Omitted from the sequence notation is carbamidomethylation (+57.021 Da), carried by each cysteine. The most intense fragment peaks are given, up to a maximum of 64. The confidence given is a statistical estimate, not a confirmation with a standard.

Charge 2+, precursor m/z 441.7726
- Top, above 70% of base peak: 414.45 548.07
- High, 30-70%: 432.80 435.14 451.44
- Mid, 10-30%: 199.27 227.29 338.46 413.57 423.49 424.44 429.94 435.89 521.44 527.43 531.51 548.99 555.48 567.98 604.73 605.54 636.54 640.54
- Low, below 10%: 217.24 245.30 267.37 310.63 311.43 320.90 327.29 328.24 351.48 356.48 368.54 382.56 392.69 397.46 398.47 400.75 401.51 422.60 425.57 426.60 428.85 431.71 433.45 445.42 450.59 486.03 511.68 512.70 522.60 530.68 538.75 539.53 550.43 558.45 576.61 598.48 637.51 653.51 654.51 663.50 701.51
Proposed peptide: ELLIFNK[Label:13C(6)] (fairly high)
Mods: a heavy SILAC label on K7 | Formula: C36[13C]6H69N9O11 | Precursor error: -1.3 ppm | Protein: Poly [ADP-ribose] polymerase 1 (PARP1, P09874) | Protein's organism: Homo sapiens | Stretches of unproven order: E1-L2, N6-K7
Annotation: 267.37 (y2); 338.46 (b3-H2O); 356.48 (b3); 414.45 (y3); 432.80 (p-H2O++); 451.44 (b4-H2O); 527.43 (y4); 598.48 (b5-H2O); 640.54 (y5)

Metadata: The sample analysed here came from Homo sapiens. Proteolysis: trypsin. The instrument was LTQ Orbitrap Velos, and the fragmentation method was CID. MS2 resolution: low (0.5 m/z tolerance).